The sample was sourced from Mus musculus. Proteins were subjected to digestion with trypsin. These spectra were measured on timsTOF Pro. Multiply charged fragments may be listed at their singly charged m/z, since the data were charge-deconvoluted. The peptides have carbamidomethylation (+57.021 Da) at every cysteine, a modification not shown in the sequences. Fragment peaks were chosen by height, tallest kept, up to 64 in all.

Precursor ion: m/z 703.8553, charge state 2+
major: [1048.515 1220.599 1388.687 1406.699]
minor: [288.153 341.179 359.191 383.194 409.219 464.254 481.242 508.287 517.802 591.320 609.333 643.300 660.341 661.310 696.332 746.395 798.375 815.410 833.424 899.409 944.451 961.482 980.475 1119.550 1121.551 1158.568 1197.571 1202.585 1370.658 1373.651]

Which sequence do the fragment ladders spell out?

The precursor at m/z 703.8553 with charge 2+ has a neutral mass of 1405.696 Da.

The y ions, taken from the C-terminus, build up from water plus a proton (19.018):
y(n) 409.219: +390.201 = a stretch that the mass alone does not identify
y(n) 508.287: +99.068 = V
y(n) 609.333: +101.046 = T
y(n) 746.395: +137.062 = H
y(n) 833.424: +87.029 = S
y(n) 961.482: +128.058 = Q
y(n) 1048.515: +87.033 = S
y(n) 1119.550: +71.035 = A
y(n) 1220.599: +101.049 = T
Final y -> MH+: 186.10 = possibly S + V

b ladder as read from the N-terminus, with a proton (1.007) as the base:
b(n) 288.153: +287.146 = possibly M + R, or T + W
b(n) 359.191: +71.038 = A
b(n) 661.310: +302.119 = a stretch that the mass alone does not identify
b(n) 798.375: +137.065 = H
b(n) 899.409: +101.034 = T

Sequence with mass gaps: [186.10]TASQSHTV[390.201].

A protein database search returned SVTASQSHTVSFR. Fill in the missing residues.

The gap of 186.10 is SV, calculated 186.100.
The gap of 390.201 is SFR, calculated 390.202.
Total: 1405.695 Da calculated, 1405.696 Da from the precursor.

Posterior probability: 99%
What each peak is:
- y3 +SFR, 409.219
- y4 +V, 508.287
- y5 +T, 609.333
- y6 +H, 746.395
- y7 +S, 833.424
- y8 +Q, 961.482
- y8++, 481.242
- y9 +S, 1048.515
- y10 +A, 1119.550
- y11 +T, 1220.599
- y12++ +V, 660.341
- b3 +SVT, 288.153
- b4 +A, 359.191
- b7 +SQS, 661.310
- b8 +H, 798.375
- b9 +T, 899.409
- y5-H2O, 591.320
- y7-H2O, 815.410
- y8-NH3, 944.451
- y11-H2O, 1202.585
- b4-H2O, 341.179
- b7-H2O, 643.300
- b10-H2O, 980.475
- precursor, 1406.699